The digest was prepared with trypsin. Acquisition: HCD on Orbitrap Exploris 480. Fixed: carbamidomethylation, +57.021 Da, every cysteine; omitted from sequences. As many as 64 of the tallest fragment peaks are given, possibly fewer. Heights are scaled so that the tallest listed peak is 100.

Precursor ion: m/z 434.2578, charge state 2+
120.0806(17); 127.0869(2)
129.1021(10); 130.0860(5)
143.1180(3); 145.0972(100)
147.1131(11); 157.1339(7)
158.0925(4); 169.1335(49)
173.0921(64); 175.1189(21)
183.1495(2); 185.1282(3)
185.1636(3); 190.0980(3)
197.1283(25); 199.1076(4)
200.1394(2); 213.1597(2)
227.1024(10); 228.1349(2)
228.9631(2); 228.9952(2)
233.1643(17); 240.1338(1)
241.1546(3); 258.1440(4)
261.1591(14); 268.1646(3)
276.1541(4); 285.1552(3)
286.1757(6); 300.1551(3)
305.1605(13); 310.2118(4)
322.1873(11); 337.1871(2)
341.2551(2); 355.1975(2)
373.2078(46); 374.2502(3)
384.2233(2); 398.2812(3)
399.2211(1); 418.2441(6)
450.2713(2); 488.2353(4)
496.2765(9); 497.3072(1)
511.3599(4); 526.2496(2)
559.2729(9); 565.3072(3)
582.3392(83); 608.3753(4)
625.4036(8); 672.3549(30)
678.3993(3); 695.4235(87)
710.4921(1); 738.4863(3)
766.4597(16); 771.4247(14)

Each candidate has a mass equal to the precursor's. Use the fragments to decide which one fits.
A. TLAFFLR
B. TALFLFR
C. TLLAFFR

B fits best. How many b and y ions match? 4 for A, 7 for B and 3 for C.

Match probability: 0.95
Peak labels:
- 145.10: a2
- 695.42: y5
- 582.34: y4
- 173.09: b2
- 175.12: y1
- 233.16: int(LF-28)
- 120.08: F immonium
- 766.46: y6
- 261.16: int(LF)
- 305.16: y2-17
- 322.19: y2
- 157.13: int(AL-28)
- 286.18: b3
- 418.24: y3-17
- 158.09: y1-17
- 185.13: int(AL)
- 565.31: y4-17
- 678.40: y5-17
- 268.16: b3-18